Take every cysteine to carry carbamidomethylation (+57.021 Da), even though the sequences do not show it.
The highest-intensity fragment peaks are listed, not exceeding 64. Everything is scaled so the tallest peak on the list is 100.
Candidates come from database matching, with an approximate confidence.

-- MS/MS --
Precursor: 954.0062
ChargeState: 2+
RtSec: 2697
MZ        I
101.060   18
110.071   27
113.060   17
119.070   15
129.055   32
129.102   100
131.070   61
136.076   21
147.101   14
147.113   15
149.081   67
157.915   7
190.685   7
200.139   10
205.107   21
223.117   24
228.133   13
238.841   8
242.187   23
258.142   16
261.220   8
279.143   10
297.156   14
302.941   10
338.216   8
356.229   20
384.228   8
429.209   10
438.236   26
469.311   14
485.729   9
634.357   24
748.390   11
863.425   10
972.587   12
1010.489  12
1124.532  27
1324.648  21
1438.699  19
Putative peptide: LKNINSINFDNPVYQK
Probability: 0.99
Elemental formula: C86H135N23O26 | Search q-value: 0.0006 | Protein match: Low-density lipoprotein receptor (LDLR, P01130) | Residues: 815-830 | Observed mass: 1905.998 Da
Ions assigned: {"147.113": "y1", "438.236": "y3", "634.357": "y5", "748.390": "y6", "863.425": "y7", "1010.489": "y8", "1124.532": "y9", "1324.648": "y11", "1438.699": "y12", "242.187": "b2", "356.229": "b3", "469.311": "b4", "129.102": "y1-H2O", "258.142": "y2-NH3", "338.216": "b3-H2O", "429.209": "internal NINS", "136.076": "Imm-Y"}

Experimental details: This one is from Homo sapiens. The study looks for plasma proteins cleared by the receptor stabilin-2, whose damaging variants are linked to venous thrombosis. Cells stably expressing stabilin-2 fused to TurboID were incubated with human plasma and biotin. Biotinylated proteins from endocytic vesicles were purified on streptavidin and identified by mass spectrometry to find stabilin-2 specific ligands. Protein cleavage by trypsin. Acquired on Q Exactive with HCD.